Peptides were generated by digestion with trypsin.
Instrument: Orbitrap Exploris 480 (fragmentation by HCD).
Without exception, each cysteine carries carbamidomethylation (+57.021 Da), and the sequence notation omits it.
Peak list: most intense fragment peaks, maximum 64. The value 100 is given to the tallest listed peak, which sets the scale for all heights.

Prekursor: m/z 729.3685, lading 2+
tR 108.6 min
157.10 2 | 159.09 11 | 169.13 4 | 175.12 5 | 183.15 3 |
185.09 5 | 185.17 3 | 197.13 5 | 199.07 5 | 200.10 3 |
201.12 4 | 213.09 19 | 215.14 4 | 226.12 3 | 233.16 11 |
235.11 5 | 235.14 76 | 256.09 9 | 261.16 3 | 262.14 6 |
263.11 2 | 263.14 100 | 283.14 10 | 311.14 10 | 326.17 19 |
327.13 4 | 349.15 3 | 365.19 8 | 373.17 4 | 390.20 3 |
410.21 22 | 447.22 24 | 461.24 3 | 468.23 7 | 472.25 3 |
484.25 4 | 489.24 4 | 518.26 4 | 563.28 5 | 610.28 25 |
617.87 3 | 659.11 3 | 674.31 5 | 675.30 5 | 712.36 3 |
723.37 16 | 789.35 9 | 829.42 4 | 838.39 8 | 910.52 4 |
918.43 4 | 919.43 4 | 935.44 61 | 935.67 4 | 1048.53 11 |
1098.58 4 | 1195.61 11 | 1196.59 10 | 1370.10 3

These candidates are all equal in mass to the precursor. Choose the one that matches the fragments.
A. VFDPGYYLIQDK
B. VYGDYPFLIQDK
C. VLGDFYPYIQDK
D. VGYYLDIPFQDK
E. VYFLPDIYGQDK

The answer is E. Compare the matched b and y ions: 3 for A, 5 for B, 3 for C, 4 for D and 13 for E.

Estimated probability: 99%
Peak assignments: int PD-CO (185.09), int PD (213.09), int FL-CO (233.16), a(2)+ (235.14), int FL (261.16), y(2)+ (262.14), b(2)+ (263.14), int YF-CO (283.14), int YF (311.14), int LPD (326.17), y(3)-NH3+ (373.17), y(3)+ (390.20), b(3)+ (410.21), y(4)+ (447.22), y(8)++ (468.23), int PDIY (489.24), y(5)+ (610.28), int PDIYGQ (674.31), y(6)+ (723.37), y(7)+ (838.39), y(8)-NH3+ (918.43), y(8)-NH3+ isotope (919.43), y(8)+ (935.44), y(9)+ (1048.53), y(10)+ (1195.61), b(10)+ (1196.59)